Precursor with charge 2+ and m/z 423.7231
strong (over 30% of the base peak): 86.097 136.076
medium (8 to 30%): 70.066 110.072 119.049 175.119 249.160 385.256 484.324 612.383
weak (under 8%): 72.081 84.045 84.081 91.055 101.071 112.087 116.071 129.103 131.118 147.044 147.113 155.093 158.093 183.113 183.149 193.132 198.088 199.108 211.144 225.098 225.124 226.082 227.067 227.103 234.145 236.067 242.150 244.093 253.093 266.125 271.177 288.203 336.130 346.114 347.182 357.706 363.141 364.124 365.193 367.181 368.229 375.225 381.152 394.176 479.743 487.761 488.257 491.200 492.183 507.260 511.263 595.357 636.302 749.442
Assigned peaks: y1 +K 147.113, y2 +S 234.145, y3 +C(cam) 394.176, y4 +L 507.260, y5 +E 636.302, y6++ +P 367.181, b2 +IP 211.144, y1-H2O 129.103, b2-H2O 193.132, a2 183.149, P immonium 70.066, E-H2O immonium 84.045, K-NH3 immonium 84.081, L/I immonium 86.097
Suggested sequence: IPELC(cam)SK
Confidence in the match: 99%
Next best: n/a
Modified residues: carbamidomethylation on C5
Elemental formula: C36H63N9O12S
Calculated monoisotopic mass: 845.4317 Da
From protein: Type II NADH:quinone oxidoreductase (SAV0941, Q99VE0)
Protein positions: 181-187
Species: Staphylococcus aureus
Observed mass: 845.432 Da
Probably mixed in: YLQDHQVPIR (3+), giving y1 175.119, y2 288.203, y3 385.256, y4 484.324, y5 612.383, y6 749.442

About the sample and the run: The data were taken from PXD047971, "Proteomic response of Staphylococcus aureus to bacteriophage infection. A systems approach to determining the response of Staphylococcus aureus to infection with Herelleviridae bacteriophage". Sample species: Staphylococcus aureus. The study asks how a phage-resistant clinical Staphylococcus aureus strain of sequence type 239 responds to infection with a Herelleviridae phage. Exponential cultures were either infected with phage vB_SauM-515A1 at MOI 10 or left uninfected for 30 min, in three biological replicates, and analysed by proteomics alongside transcriptomics. Sample conditions: strain: SA191REV (sequence type 239); material: cells; medium: LB. The protease used was trypsin. Mass spectrometer used: Q Exactive HF.